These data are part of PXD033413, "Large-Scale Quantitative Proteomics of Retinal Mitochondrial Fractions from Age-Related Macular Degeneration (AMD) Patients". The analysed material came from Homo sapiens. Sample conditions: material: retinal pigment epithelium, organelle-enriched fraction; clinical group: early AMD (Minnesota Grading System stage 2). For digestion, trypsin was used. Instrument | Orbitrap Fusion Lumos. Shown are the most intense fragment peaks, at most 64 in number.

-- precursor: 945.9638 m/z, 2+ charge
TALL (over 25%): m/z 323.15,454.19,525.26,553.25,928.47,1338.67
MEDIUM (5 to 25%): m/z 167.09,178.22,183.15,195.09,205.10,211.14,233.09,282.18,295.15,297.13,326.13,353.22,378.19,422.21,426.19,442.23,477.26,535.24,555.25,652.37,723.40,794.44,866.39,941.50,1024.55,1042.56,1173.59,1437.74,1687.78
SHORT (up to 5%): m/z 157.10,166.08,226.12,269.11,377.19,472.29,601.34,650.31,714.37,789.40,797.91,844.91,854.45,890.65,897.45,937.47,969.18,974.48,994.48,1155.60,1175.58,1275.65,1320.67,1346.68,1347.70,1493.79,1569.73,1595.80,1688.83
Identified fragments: 166.08 [y1 +F]; 297.13 [y2 +M]; 897.45 [y8]; 1338.67 [y12]; 1437.74 [y13 +V]; 323.15 [b4]; 454.19 [b5 +M]; 553.25 [b6 +V]; 650.31 [b7 +P]; 866.39 [b9 +TD]; 994.48 [b10 +K]; 1275.65 [b13 +PLA]; 1346.68 [b14 +A]; 797.91 [b16^2+ +FT]; 1320.67 [y12-H2O]; 1688.83 [y15-NH3]; 844.91 [y15-NH3^2+]; 535.24 [b6-H2O]; 789.40 [b16-NH3^2+]; 295.15 [a4]; 426.19 [a5]; 525.26 [a6]; 167.09 [int(GH-CO)]; 183.15 [int(PL-CO)]; 195.09 [int(GH)]; 205.10 [int(TM-CO)]; 211.14 [int(PL)]; 233.09 [int(TM)]; 269.11 [int(HM)]; 282.18 [int(PLA)]; 326.13 [int(GHM)]; 353.22 [int(PLAA)]; 442.23 [int(PTDK)]; 601.34 [int(PLAAFT)]; 652.37 [int(PTDKPL)]
Match: GAGHMVPTDKPLAAFTMF - 99%
Precursor mass error: -2.0 ppm; Explained intensity: 67%; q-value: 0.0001; From protein: Lysosomal protective protein (CTSA, P10619); Species: Homo sapiens; Observed mass: 1889.913 Da; Cleavage: one end was not made by the enzyme; Stretches of unproven order: G1-H4, T8-D9, P11-A13, F15-T16